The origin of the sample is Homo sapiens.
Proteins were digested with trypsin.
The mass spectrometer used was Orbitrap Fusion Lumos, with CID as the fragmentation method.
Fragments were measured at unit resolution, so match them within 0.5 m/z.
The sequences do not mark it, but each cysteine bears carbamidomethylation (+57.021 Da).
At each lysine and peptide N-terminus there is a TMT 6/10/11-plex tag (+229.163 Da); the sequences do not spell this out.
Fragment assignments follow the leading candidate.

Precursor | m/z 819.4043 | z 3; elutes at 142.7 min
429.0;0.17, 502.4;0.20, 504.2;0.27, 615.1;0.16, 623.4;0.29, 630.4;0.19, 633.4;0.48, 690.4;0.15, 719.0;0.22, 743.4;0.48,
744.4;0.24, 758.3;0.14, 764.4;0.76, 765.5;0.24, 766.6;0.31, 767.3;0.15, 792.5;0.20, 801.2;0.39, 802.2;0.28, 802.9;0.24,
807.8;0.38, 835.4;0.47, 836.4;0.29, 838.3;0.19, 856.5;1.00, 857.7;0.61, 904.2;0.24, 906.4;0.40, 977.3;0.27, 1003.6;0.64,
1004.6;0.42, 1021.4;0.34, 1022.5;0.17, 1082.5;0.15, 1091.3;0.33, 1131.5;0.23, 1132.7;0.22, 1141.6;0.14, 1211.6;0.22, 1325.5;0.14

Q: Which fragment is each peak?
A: 504.2 y4+, 633.4 y5+, 764.4 y6+, 835.4 y7+, 906.4 y8+, 1021.4 y9+, 1211.6 y10+, 1325.5 y11+, 801.2 y13++, 630.4 b4+, 743.4 b5+, 856.5 b6+, 429.0 b6++, 1003.6 b7+, 1131.5 b8+, 623.4 b9++, 977.3 b15++, 1091.3 b17++, 1141.6 b18++, 502.4 y9-H2O++ or b7++, 802.9 b12-H2O++ or b12-NH3++, 1082.5 b17-H2O++ or b17-NH3++, 744.4 b5+ M+1, 765.5 y6+ M+1, 836.4 y7+ M+1, 857.7 b6+ M+1, 1004.6 b7+ M+1, 1022.5 y9+ M+1

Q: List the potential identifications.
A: LASEILM[Oxidation]QNW[Trp->Kynurenin]DAAMEDLTR, probability 0.90

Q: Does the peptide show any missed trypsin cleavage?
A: There are none.

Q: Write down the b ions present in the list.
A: b4, b5, b6, b7, b8, b9, b15, b17 and b18.

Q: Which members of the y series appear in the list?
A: y4, y5, y6, y7, y8, y9, y10, y11 and y13.